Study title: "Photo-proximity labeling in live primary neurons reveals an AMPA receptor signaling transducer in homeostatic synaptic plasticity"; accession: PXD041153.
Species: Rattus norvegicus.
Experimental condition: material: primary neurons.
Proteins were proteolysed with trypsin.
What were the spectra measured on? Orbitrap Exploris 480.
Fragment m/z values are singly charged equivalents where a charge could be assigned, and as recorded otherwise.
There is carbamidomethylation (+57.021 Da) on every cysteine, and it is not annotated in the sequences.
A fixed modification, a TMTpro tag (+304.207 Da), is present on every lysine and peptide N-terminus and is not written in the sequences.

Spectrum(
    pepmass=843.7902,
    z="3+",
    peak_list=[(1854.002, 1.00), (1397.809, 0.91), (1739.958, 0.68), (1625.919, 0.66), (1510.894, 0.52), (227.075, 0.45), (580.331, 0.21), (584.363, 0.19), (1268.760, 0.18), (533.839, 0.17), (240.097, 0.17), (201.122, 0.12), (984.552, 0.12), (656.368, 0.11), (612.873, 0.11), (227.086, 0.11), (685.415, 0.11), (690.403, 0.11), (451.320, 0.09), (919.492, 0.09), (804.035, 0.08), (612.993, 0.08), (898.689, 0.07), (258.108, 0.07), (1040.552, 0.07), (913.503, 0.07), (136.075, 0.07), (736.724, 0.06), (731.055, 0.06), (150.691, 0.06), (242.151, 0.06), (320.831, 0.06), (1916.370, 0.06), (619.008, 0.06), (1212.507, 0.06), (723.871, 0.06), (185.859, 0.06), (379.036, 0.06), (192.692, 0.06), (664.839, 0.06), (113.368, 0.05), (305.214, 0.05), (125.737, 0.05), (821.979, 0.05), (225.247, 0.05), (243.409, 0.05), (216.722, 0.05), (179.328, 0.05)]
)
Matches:
1. SKELTTEIDNNIEQISS (0.99)
Mods: only the fixed ones; Chemical formula: C95[13C]14H183N23[15N]4O40; Precursor mass error: +0.8 ppm; Explained intensity: 63%; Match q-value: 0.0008; Measured neutral mass: 2528.349 Da; Cleavage: one end was not made by the enzyme; Stretches of unproven order: S1-L4, I12-S17
Fragment annotation:
201.12 → int. IS
240.10 → int. EQ-H2O
242.15 → int. QI
258.11 → int. EQ
305.21 → cleaved tag
533.84 → b4++
584.36 → b5++
690.40 → b7-H2O++
1268.76 → b6
1397.81 → b7
1510.89 → b8
1625.92 → b9
1739.96 → b10
1854.00 → b11